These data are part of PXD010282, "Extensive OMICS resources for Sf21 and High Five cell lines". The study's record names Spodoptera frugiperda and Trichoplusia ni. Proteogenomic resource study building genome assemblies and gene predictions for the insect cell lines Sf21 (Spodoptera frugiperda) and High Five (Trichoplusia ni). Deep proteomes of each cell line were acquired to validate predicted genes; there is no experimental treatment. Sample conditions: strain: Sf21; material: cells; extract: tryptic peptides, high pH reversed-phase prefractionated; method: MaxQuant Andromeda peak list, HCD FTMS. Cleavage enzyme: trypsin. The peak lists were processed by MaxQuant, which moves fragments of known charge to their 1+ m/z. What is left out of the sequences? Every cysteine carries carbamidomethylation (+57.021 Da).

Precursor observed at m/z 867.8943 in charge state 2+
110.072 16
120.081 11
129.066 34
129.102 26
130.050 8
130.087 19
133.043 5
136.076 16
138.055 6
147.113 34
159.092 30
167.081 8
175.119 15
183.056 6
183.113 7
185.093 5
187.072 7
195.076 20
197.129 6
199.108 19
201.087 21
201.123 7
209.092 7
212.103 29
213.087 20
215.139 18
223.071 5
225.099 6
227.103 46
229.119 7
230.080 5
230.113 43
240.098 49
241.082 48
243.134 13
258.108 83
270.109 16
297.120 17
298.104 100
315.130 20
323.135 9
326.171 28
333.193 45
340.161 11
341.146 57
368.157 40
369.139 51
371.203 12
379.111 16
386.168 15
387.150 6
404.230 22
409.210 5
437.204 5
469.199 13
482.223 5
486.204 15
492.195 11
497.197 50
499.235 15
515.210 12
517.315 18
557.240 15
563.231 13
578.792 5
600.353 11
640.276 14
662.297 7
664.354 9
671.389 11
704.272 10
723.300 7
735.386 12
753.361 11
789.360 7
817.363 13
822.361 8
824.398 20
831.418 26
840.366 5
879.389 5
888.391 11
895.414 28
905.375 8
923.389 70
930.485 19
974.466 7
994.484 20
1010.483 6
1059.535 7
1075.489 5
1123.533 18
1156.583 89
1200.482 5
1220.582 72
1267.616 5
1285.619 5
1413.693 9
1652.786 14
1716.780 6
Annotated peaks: 147.11 -> y1 +K; 333.19 -> y2 +W; 404.23 -> y3 +A; 517.32 -> y4 +L; 664.35 -> y5 +M(ox); 735.39 -> y6 +A; 895.41 -> y7 +C; 994.48 -> y8 +V; 1123.53 -> y9 +E; 1220.58 -> y10 +P; 258.11 -> b2 +QE; 315.13 -> b3 +G; 386.17 -> b4 +A; 515.21 -> b5 +E; 840.37 -> b8 +PEV; 129.10 -> y1-H2O; 130.09 -> y1-NH3; 600.35 -> y5-CH4SO; 671.39 -> y6-CH4SO; 831.42 -> y7-CH4SO; 930.49 -> y8-CH4SO; 1059.54 -> y9-CH4SO; 1156.58 -> y10-CH4SO; 1285.62 -> y11-CH4SO; 1413.69 -> y13-CH4SO; 240.10 -> b2-H2O; 241.08 -> b2-NH3; 297.12 -> b3-H2O; 298.10 -> b3-NH3; 368.16 -> b4-H2O; 369.14 -> b4-NH3; 497.20 -> b5-H2O; 723.30 -> b7-H2O; 822.36 -> b8-H2O; 230.11 -> a2; 129.07 -> GA internal; 187.07 -> EG internal; 199.11 -> EP-CO internal; 201.09 -> AE internal; 201.12 -> EV-CO internal; 209.09 -> EP-H2O internal; 227.10 -> EP internal; 229.12 -> EV internal; 326.17 -> PEV internal; 379.11 -> CAM(ox) internal; 387.15 -> EGAE internal; 486.20 -> PEVC internal; 492.20 -> CAM(ox)L internal; 557.24 -> PEVCA internal; 704.27 -> PEVCAM(ox) internal; 133.04 -> immonium C(cam); 159.09 -> immonium W
Top candidate: QEGAEPEVCAM(ox)LAWK
ID confidence: 99%
Mods: oxidation on M11
Mass error: -0.7 ppm
Matched intensity: 69%
Bond coverage: 13 of 14
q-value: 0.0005